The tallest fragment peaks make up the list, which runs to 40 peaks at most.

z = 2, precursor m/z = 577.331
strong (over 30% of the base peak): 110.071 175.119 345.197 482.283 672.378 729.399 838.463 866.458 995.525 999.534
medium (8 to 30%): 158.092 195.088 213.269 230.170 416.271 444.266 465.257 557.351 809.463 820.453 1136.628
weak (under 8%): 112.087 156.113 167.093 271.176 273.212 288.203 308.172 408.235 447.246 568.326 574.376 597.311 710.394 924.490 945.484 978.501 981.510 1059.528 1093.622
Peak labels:
mz,ion
482.283,y4
175.119,y1
672.378,b4
729.399,b5
110.071,imm(H)
838.463,a6
866.458,b6
345.197,b1
809.463,y7
230.170,whole tag
444.266,b2
195.088,int GH
465.257,y4-NH3
416.271,a2
557.351,b3
158.092,y1-NH3
710.394,y6
271.176,y2-NH3
597.311,y5
167.093,int GH-CO
308.172,int GHL
288.203,y2
112.087,imm(R-NH3)
568.326,precursor-H2O++
408.235,y3-NH3
Peptide matches:
#1 [+229.1629]-DVLDGHLR - almost certain, 99%
PTMs: a TMT 6/10/11-plex tag on the N-terminus | Formula: C47[13C]4H85N14[15N]O15 | Calculated mass: 1152.6454 Da | Intensity explained: 80% | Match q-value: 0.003 | Protein's organism: Homo sapiens | Neutral mass: 1152.647 Da | Residues whose order the peaks leave open: none

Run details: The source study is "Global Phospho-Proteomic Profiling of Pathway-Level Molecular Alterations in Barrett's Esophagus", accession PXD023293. Sample origin: Homo sapiens. Conditions of this sample: material: esophageal biopsy; multiplexed: Barrett's esophagus, paired adjacent normal and non-Barrett's control biopsies. Proteins were digested with trypsin. The mass spectrometer was Q Exactive HF-X. The software merged each recognised isotope cluster into one peak at charge 1.